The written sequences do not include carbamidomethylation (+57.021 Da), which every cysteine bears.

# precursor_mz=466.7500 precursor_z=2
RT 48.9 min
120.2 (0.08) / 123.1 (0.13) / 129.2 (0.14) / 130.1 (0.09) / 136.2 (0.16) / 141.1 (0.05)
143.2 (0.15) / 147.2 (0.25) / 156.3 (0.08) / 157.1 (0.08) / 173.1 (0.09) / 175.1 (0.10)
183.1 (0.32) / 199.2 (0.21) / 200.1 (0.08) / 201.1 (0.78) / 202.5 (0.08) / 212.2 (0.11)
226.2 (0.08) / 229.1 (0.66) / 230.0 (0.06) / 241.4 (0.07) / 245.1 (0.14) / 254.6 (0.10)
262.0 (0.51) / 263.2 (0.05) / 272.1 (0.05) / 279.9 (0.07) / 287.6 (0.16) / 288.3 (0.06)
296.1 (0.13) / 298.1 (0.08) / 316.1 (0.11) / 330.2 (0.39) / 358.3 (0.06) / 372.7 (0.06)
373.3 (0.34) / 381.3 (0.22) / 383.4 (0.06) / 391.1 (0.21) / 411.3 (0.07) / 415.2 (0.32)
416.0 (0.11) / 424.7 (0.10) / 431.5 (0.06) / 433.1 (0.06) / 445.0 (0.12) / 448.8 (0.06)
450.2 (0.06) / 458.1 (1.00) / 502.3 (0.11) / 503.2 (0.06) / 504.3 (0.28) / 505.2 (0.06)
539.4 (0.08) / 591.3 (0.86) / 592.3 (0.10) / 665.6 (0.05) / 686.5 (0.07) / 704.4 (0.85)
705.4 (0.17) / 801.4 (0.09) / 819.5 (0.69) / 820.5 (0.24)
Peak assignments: 147.2 -> y1 +K, 262.0 -> y2 +D, 391.1 -> y3 +E, 504.3 -> y4 +L, 591.3 -> y5 +S, 296.1 -> y5^2, 704.4 -> y6 +L, 819.5 -> y7 +D, 229.1 -> b2 +ID, 129.2 -> y1-H2O, 245.1 -> y2-NH3, 686.5 -> y6-H2O, 411.3 -> b4-H2O, 201.1 -> a2, 458.1 -> prec-H2O^2, 505.2 -> y4+i, 592.3 -> y5+i, 705.4 -> y6+i, 820.5 -> y7+i
Shortlist: {"IDLSLEDK": "high, 99%"}
Modified residues: none | Molecular formula: C40H69N9O16 | Theoretical neutral mass: 931.4862 Da | Intensity explained: 59% | Bond coverage: 7 of 7 | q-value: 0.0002 | Precursor neutral mass: 931.485 Da | Order not shown by the fragments: none

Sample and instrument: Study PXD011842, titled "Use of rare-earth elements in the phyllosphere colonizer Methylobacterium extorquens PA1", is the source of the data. Sample source (organism): Methylorubrum extorquens PA1. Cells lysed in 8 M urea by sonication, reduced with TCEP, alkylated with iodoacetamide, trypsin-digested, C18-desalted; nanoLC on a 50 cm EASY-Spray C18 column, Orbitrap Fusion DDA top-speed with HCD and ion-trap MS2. Conditions of this sample: strain: PA1; material: bacterial cells; setting: in planta (Arabidopsis thaliana phyllosphere). Protein cleavage by trypsin. The measurements used Orbitrap Fusion as the mass spectrometer and HCD for fragmentation. MS2 resolution: low (0.5 m/z tolerance).